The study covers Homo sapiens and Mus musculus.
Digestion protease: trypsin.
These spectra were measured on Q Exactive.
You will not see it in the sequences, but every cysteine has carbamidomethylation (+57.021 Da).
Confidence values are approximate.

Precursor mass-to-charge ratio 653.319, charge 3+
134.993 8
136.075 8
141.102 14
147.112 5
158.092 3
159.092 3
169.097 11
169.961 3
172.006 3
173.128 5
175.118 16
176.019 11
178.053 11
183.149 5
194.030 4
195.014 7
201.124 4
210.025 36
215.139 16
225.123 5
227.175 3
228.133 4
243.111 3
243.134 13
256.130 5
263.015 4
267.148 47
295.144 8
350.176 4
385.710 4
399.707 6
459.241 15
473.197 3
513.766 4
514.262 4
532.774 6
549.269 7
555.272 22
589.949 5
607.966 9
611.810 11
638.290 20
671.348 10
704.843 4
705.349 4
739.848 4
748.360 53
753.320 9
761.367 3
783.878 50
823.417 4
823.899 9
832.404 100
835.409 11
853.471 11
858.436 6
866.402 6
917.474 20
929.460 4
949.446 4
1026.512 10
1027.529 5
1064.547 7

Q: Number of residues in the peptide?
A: The peptide has 17 residues.

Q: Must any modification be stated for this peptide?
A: No, nothing to report.

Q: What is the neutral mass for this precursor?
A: Taking the proton mass 1.00728 off the m/z and then multiplying by 3 gives 1956.935 Da.

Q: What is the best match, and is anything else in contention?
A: FFPASADRTVIDYNGER (high)

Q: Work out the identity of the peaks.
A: imm. Y = 136.08, PA-CO internal = 141.10, y1-NH3+ = 158.09, PA internal = 169.10, TV-CO internal = 173.13, y1+ = 175.12, TV internal = 201.12, PAS internal = 256.13, a2+ = 267.15, b2+ = 295.14, y15+++ = 555.27, y10++ = 611.81, y5+ = 638.29, y12++ = 704.84, y12++ iso1 = 705.35, y13-NH3++ = 739.85, y13++ = 748.36, y6+ = 753.32, y14++ = 783.88, y15-NH3++ = 823.90, y15++ = 832.40, y7+ = 866.40